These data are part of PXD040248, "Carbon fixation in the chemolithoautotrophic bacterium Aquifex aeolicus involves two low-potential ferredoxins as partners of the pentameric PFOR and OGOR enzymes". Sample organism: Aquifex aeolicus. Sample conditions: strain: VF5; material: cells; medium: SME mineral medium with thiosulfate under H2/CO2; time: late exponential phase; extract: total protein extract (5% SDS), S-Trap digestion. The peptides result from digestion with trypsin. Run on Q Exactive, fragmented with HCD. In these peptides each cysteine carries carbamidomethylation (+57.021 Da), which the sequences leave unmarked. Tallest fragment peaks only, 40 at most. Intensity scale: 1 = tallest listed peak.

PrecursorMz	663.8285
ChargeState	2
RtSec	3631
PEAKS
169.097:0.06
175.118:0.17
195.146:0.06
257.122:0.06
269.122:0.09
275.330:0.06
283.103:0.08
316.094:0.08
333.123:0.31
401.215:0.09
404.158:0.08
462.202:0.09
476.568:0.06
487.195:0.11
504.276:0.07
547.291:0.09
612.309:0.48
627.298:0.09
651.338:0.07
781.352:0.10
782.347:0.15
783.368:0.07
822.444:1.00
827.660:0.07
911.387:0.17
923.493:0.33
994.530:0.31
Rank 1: M(+15.99)GQATPIPNPER, confident
Modifications: oxidation on M1
Molecular formula: C55H91N17O19S
Monoisotopic mass: 1325.6398 Da
Precursor error: +2.0 ppm
Matched intensity: 71%
Backbone bonds with an ion: 6 of 11
Protein match: Isocitrate dehydrogenase [NADP] (icd, O67480)
Location: 144-155
Taxon: Aquifex aeolicus
Neutral mass: 1325.642 Da
Peptide ends: one end was not made by the enzyme
Labelled peaks: y1 = 175.118, internal GQA = 257.122, b3-CH4SO = 269.122, b3-NH3 = 316.094, b3 = 333.123, y3 = 401.215, b4 = 404.158, b5-H2O = 487.195, y5 = 612.309, y7 = 822.444, y8 = 923.493, y9 = 994.530